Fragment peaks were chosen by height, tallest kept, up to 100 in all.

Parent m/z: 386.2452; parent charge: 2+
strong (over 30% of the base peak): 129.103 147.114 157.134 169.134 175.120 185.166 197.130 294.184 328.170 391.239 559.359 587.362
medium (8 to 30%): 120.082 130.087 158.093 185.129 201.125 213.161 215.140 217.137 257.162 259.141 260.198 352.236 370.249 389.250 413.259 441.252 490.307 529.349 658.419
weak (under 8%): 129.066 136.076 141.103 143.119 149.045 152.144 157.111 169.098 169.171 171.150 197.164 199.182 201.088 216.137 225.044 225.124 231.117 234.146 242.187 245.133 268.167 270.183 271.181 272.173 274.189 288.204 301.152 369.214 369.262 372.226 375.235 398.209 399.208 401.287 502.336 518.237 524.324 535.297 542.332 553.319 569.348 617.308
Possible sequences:
- LAPVMIK 0.95
Mods: none
Molecular formula: C36H66N8O8S
Precursor mass error: +4.4 ppm
Explained intensity: 42%
Bonds covered: 5 of 6
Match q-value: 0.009
Protein match: Glycylpeptide N-tetradecanoyltransferase 1 (NMT1, Q9LTR9)
Location: 195-201
Taxon: Arabidopsis thaliana
Measured neutral mass: 770.476 Da
Identified fragments:
m/z 147.114: y1
m/z 260.198: y2
m/z 391.239: y3
m/z 490.307: y4
m/z 587.362: y5
m/z 294.184: y5++
m/z 185.129: b2
m/z 129.103: y1-H2O
m/z 130.087: y1-NH3
m/z 242.187: y2-H2O
m/z 157.134: a2
m/z 268.167: int APV
m/z 328.170: int PVM
m/z 399.208: int APVM
m/z 441.252: int PVMI

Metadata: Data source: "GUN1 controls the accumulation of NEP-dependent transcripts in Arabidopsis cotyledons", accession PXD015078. The biological source of the sample is Arabidopsis thaliana. Recorded for this sample: strain: Col-0; genotype: wild type; material: seedlings (cotyledons); treatment: lincomycin; time: 6 days after sowing; extract: soluble protein fraction. Protein cleavage by trypsin. The instrument was Q Exactive.